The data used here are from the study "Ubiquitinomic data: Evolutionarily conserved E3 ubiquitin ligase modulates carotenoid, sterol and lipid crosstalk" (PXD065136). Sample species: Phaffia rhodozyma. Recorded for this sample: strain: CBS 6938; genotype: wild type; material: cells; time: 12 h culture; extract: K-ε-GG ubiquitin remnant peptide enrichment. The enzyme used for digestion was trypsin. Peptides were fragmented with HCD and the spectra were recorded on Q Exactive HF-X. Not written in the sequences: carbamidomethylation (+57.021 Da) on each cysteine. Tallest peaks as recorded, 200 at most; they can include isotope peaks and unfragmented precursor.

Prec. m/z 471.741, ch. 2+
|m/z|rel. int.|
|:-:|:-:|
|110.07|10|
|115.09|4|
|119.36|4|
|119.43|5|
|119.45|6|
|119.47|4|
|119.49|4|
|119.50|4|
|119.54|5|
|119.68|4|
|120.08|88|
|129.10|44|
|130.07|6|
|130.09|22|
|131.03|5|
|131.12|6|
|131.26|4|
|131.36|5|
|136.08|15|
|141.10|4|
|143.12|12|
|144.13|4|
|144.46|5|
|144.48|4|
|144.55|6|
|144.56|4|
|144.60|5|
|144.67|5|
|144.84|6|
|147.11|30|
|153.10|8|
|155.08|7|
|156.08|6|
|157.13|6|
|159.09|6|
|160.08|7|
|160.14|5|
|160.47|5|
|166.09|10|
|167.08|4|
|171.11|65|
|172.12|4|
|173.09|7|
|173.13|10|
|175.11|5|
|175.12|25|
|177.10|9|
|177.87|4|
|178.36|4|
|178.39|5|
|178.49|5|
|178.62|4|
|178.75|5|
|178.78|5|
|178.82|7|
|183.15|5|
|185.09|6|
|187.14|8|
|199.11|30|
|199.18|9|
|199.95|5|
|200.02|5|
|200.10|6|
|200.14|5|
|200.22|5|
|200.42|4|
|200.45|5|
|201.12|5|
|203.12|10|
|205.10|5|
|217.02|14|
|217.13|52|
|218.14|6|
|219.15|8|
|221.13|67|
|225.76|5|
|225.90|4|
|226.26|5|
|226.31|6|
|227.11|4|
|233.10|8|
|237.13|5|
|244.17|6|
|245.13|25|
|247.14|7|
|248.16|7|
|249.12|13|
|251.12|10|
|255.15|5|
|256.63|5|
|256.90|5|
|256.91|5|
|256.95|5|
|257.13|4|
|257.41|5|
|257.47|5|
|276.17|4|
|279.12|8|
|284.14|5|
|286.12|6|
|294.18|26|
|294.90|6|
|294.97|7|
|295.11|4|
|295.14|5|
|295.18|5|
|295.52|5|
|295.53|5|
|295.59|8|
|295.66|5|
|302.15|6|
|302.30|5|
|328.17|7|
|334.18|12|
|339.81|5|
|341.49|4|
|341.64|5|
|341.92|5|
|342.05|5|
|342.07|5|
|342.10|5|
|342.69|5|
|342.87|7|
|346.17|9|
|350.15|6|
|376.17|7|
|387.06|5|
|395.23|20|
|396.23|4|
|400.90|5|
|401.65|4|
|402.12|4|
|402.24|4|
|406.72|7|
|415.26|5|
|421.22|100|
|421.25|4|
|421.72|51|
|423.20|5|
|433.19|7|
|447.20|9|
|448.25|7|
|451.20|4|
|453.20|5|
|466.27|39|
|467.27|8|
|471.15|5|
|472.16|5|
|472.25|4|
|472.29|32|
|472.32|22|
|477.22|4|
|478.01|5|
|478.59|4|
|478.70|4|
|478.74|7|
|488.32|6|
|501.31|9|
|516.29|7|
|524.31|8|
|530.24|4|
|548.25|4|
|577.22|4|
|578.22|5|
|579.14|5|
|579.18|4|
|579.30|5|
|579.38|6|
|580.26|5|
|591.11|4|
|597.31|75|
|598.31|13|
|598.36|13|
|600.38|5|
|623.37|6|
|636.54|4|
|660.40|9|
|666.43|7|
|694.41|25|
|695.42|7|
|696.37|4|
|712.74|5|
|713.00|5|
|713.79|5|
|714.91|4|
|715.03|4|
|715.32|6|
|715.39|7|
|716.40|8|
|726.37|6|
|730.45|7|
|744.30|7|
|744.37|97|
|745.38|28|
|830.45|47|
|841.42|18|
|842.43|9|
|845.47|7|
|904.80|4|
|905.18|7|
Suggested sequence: TPFMATFK, 0.99
Modifications: none; Elemental formula: C45H67N9O11S; Bond coverage: 7 of 7; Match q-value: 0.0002; Species: Phaffia rhodozyma; Order taken from the database: none
Interpreted peaks: 120.08 [imm. F], 129.10 [y1-H2O], 130.09 [y1-NH3], 147.11 [y1], 155.08 [int. AT-H2O], 171.11 [a2], 172.12 [a2 iso1], 173.09 [int. AT], 199.11 [b2], 217.13 [int. PF-CO], 218.14 [int. PF-CO iso1], 221.13 [int. TF-CO], 245.13 [int. PF], 249.12 [int. TF], 251.12 [int. FM-CO], 276.17 [y2-H2O], 279.12 [int. FM], 294.18 [y2], 328.17 [b3-H2O], 346.17 [b3], 350.15 [int. FMA], 376.17 [int. PFM], 395.23 [y3], 396.23 [y3 iso1], 421.22 [y7²⁺], 421.72 [y7²⁺ iso1], 447.20 [int. PFMA], 448.25 [y4-H2O], 451.20 [int. FMAT], 466.27 [y4], 467.27 [y4 iso1], 530.24 [b5-H2O], 548.25 [b5], 579.30 [y5-H2O], 597.31 [y5], 598.31 [y5 iso1], 726.37 [y6-H2O], 744.37 [y6], 745.38 [y6 iso1], 841.42 [y7], 842.43 [y7 iso1]